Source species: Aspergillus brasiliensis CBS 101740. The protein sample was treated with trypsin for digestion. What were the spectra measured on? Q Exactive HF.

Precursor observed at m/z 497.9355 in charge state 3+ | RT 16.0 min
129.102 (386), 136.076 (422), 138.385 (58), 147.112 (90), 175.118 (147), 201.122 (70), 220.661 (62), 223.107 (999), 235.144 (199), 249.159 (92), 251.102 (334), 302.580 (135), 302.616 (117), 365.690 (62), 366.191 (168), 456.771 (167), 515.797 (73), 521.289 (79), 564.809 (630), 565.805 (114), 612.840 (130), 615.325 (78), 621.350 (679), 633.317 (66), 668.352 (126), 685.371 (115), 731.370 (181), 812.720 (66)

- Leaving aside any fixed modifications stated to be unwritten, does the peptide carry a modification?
  None.

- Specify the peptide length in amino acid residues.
  Peptide length = 12 residues.

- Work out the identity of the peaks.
  223.107 is a2, 621.350 is y10^2+, 564.809 is y9^2+, 136.076 is imm. Y, 251.102 is b2, 456.771 is y7^2+, 175.118 is y1, 612.840 is y10-17^2+, 668.352 is y5-17, 685.371 is y5, 521.289 is y8^2+, 201.122 is internal-LS

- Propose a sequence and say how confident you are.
  SYLSEKVPQERR (99%)

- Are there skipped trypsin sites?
  Yes: after K6 and R11 (2 in all).

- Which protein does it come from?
  Uncharacterized protein (ASPBRDRAFT_119451, A0A1L9USW0), residues 275 to 286.